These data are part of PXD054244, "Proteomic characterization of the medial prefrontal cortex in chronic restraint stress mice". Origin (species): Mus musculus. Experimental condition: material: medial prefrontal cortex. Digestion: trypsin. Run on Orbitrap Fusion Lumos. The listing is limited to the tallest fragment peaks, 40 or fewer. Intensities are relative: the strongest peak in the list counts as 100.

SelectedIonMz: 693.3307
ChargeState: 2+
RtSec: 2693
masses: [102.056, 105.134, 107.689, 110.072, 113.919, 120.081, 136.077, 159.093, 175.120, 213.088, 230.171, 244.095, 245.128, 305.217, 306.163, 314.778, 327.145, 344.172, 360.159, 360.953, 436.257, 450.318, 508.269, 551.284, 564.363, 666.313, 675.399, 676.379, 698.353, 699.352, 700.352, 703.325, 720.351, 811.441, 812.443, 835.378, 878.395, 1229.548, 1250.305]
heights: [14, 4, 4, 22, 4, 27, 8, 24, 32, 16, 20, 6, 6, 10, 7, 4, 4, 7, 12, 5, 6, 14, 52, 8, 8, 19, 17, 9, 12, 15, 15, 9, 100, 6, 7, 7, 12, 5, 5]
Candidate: [TMTpro]-MDDPDFWR (strong, 95%)
Elemental formula: C56[13C]7H89N13[15N]2O18S
Monoisotopic mass: 1384.6406 Da
Precursor mass error: +4.5 ppm
Share of listed intensity explained: 60%
Backbone bonds with an ion: 5 of 7
Protein: Ribosome biogenesis protein BOP1 (Bop1, P97452)
Residues whose order the peaks leave open: P4-D5, F6-W7
Peak labels:
120.081  imm F
159.093  imm W
175.120  y1
213.088  internal-DP
305.217  intact tag
344.172  y2-17
360.159  internal-PDF
436.257  b1
508.269  y3
551.284  b2
666.313  b3
703.325  y5-17
720.351  y5
835.378  y6
878.395  b5